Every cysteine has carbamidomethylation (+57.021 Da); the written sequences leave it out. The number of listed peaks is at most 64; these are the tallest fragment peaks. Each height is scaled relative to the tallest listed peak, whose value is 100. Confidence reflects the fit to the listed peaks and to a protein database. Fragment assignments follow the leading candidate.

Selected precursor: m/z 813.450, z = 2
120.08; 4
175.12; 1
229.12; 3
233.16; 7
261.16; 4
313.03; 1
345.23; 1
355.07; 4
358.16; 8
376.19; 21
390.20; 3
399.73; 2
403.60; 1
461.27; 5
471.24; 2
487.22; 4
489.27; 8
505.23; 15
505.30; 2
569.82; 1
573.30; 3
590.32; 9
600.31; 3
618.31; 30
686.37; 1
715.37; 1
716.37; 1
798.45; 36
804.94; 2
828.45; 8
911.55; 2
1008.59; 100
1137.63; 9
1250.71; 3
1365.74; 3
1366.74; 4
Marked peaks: {"120.08": "imm. F", "175.12": "y1", "229.12": "int(LD)", "233.16": "a2", "261.16": "b2", "345.23": "y3", "358.16": "int(DLE)", "376.19": "b3", "399.73": "y8++", "461.27": "a4", "471.24": "int(LDLE)", "489.27": "b4", "590.32": "a5", "600.31": "b5-H2O", "618.31": "b5", "715.37": "b6", "798.45": "y8", "804.94": "precursor-NH3++", "828.45": "b7", "1008.59": "y10", "1137.63": "y11", "1250.71": "y12", "1365.74": "y13", "1366.74": "y13 13C"}
First choice: FLDLEPIPGALDAVR
Match confidence: 99%
Modified residues: none; Calculated mass: 1624.8825 Da; Explained intensity: 87%; Neutral mass: 1624.885 Da

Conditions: Taxonomy: Homo sapiens. Fragmentation | HCD.